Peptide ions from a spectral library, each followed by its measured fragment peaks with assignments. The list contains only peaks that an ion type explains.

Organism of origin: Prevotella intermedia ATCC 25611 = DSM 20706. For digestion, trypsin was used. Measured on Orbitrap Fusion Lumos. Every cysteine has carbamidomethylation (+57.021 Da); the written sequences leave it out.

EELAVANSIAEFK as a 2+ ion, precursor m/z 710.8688
102.054; 54 [a1] | 129.101; 84 [y1-H2O] | 171.111; 80 [int(AV)] | 185.128; 154 [int(LA)] | 231.097; 236 [a2] | 259.092; 569 [b2]
294.181; 233 [y2] | 354.165; 610 [b3-H2O] | 372.176; 374 [b3] | 425.202; 393 [b4-H2O] | 443.210; 139 [b4] | 494.260; 311 [y4]
694.375; 127 [y6] | 808.420; 113 [y7] | 879.454; 999 [y8] | 978.520; 612 [y9] | 1049.562; 370 [y10] | 1162.652; 127 [y11]
Confidence: 99%

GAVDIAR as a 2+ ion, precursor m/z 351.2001
72.080; 107 [imm(V)] | 86.096; 235 [imm(L/I)] | 88.039; 39 [imm(D)] | 101.071; 88 [a2] | 112.087; 46 [imm(R-NH3)] | 129.065; 24 [b2]
157.108; 14 [y1-H2O] | 158.092; 124 [y1-NH3] | 175.118; 481 [y1] | 185.128; 19 [int(IA)] | 200.139; 181 [a3] | 201.123; 266 [int(DI-CO)]
210.123; 78 [b3-H2O] | 229.118; 94 [int(DI)] | 229.129; 226 [y2-NH3] | 246.156; 597 [y2] | 300.155; 27 [int(DIA)] | 325.150; 142 [b4-H2O]
342.195; 312 [parent-H2O++] | 359.240; 504 [y3] | 438.234; 54 [b5-H2O] | 456.256; 32 [y4-H2O] | 457.241; 51 [y4-NH3] | 474.267; 999 [y4]
509.272; 19 [b6-H2O] | 573.335; 109 [y5]
Confidence: 99%

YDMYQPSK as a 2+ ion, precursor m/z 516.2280
84.080; 21 [imm(K-NH3)] | 101.071; 36 [imm(Q)] | 104.052; 95 [imm(M)] | 129.102; 137 [y1-H2O] | 130.086; 24 [y1-NH3] | 136.075; 999 [imm(Y)]
147.113; 78 [y1] | 157.097; 10 [int(PS-CO)] | 185.092; 19 [int(PS)] | 216.134; 18 [y2-H2O] | 219.079; 13 [int(DM-CO)] | 234.145; 60 [y2]
247.074; 27 [int(DM)] | 251.102; 213 [a2] | 267.116; 38 [int(MY-CO)] | 279.097; 259 [b2] | 292.129; 65 [int(YQ)] | 295.111; 18 [int(MY)]
313.187; 49 [y3-H2O] | 331.197; 643 [y3] | 392.128; 15 [b3-H2O] | 410.138; 69 [b3] | 423.169; 28 [int(MYQ)] | 441.245; 61 [y4-H2O]
442.230; 117 [y4-NH3] | 459.256; 39 [y4] | 507.715; 24 [parent-NH3++] | 538.197; 14 [int(DMYQ)] | 573.201; 14 [b4] | 622.319; 145 [y5]
684.233; 12 [b5-NH3] | 736.335; 10 [y6-NH3] | 753.359; 259 [y6] | 850.375; 15 [y7-H2O] | 851.367; 15 [y7-NH3] | 868.386; 255 [y7]
Confidence: 99%

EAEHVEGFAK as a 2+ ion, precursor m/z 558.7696
84.080; 96 [imm(K-NH3)] | 102.054; 81 [a1] | 110.071; 181 [imm(H)] | 120.080; 107 [imm(F)] | 129.102; 403 [y1-H2O] | 130.086; 253 [y1-NH3]
147.112; 472 [y1] | 173.092; 150 [a2] | 183.076; 126 [b2-H2O] | 200.139; 50 [y2-H2O] | 201.086; 119 [b2] | 218.149; 270 [y2]
237.134; 51 [int(HV)] | 249.098; 35 [int(EH-H2O)] | 267.108; 66 [int(EH)] | 334.141; 28 [int(EGF)] | 348.165; 34 [int(EHV-H2O)] | 365.217; 47 [y3]
366.177; 48 [int(EHV)] | 394.208; 409 [y7++] | 422.240; 188 [y4] | 439.193; 78 [a4] | 449.177; 254 [b4-H2O] | 449.724; 145 [y8-H2O++]
458.729; 127 [y8++] | 467.187; 153 [b4] | 494.248; 139 [y9++] | 533.272; 48 [y5-H2O] | 538.261; 56 [a5] | 548.246; 125 [b5-H2O]
549.764; 999 [parent-H2O++] | 551.282; 314 [y5] | 566.257; 171 [b5] | 650.350; 460 [y6] | 677.289; 108 [b6-H2O] | 695.300; 65 [b6]
734.310; 168 [b7-H2O] | 752.320; 107 [b7] | 787.408; 306 [y7] | 871.391; 75 [a8] | 872.397; 79 [a8 isotope] | 881.379; 168 [b8-H2O]
899.389; 138 [b8] | 916.452; 130 [y8] | 952.413; 124 [b9-H2O] | 970.422; 82 [b9]
Confidence: 99%

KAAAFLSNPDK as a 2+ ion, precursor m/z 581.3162
84.080; 421 [imm(K-NH3)] | 86.096; 53 [imm(L/I)] | 101.107; 81 [a1] | 129.102; 999 [y1-H2O] | 130.086; 90 [y1-NH3] | 147.112; 205 [y1]
182.128; 42 [b2-H2O] | 183.112; 102 [b2-NH3] | 200.139; 128 [b2] | 213.086; 54 [int(PD)] | 214.118; 34 [int(AAA)] | 253.166; 39 [b3-H2O]
254.150; 62 [b3-NH3] | 262.139; 43 [y2] | 271.176; 103 [b3] | 290.150; 62 [int(AAF)] | 314.219; 41 [a4] | 325.187; 44 [b4-NH3]
341.181; 84 [y3-H2O] | 342.213; 109 [b4] | 359.192; 433 [y3] | 403.232; 44 [int(AAFL)] | 456.211; 34 [y4-NH3] | 461.287; 42 [a5]
472.254; 37 [b5-NH3] | 473.235; 94 [y4] | 489.282; 102 [b5] | 543.240; 34 [y5-NH3] | 560.267; 234 [y5] | 572.310; 94 [parent-H2O++]
572.804; 147 [parent-NH3++] | 574.370; 41 [a6] | 602.366; 94 [b6] | 671.391; 30 [b7-H2O] | 673.351; 210 [y6] | 689.398; 66 [b7]
785.435; 40 [b8-H2O] | 786.415; 64 [b8-NH3] | 803.439; 148 [b8] | 820.419; 392 [y7] | 891.456; 300 [y8] | 962.492; 804 [y9]
1015.518; 126 [b10] | 1033.530; 693 [y10]
Confidence: 99%